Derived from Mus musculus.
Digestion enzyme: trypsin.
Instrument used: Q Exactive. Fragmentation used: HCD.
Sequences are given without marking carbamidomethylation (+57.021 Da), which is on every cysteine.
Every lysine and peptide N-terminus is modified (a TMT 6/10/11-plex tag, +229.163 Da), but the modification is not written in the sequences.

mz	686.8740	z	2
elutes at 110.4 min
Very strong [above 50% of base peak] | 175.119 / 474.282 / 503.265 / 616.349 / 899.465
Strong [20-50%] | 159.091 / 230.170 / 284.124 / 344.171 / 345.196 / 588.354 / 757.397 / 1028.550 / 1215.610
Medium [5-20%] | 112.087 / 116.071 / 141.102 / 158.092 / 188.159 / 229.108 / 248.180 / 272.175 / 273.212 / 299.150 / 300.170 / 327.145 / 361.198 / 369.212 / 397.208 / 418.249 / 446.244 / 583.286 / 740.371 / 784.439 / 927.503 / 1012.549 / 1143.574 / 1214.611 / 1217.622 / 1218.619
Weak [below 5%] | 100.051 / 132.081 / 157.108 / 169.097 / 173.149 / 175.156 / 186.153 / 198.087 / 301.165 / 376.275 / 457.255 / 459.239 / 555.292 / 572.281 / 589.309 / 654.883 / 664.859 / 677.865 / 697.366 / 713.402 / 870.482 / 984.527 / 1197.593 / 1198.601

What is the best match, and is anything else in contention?
1) DTGIPADIWR: almost certain, 99%

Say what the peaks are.
112.087 -> imm. R-17; 141.102 -> int PA-28; 157.108 -> y_1-18; 158.092 -> y_1-17; 159.091 -> imm. W; 169.097 -> int PA; 175.119 -> y_1; 230.170 -> cleaved tag; 272.175 -> int IW-28; 284.124 -> int PAD; 300.170 -> int IW; 344.171 -> y_2-17; 345.196 -> b_1; 361.198 -> y_2; 369.212 -> int TGIP; 397.208 -> int IPAD; 418.249 -> a_2; 446.244 -> b_2; 457.255 -> y_3-17; 474.282 -> y_3; 503.265 -> b_3; 572.281 -> y_4-17; 583.286 -> int PADIW; 588.354 -> a_4; 589.309 -> y_4; 616.349 -> b_4; 677.865 -> parent-18(2+); 713.402 -> b_5; 740.371 -> y_6-17; 757.397 -> y_6; 784.439 -> b_6; 870.482 -> y_7; 899.465 -> b_7; 927.503 -> y_8; 1012.549 -> b_8; 1028.550 -> y_9

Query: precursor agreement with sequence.
The calculated m/z equals 686.8748; accordingly, the error equals -1.1 ppm.

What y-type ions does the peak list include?
y1, y2, y3, y4, y6, y7, y8 and y9.

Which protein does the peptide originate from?
Methionine--tRNA ligase, cytoplasmic (Mars1, Q68FL6), residues 611 to 620.

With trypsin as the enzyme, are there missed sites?
None.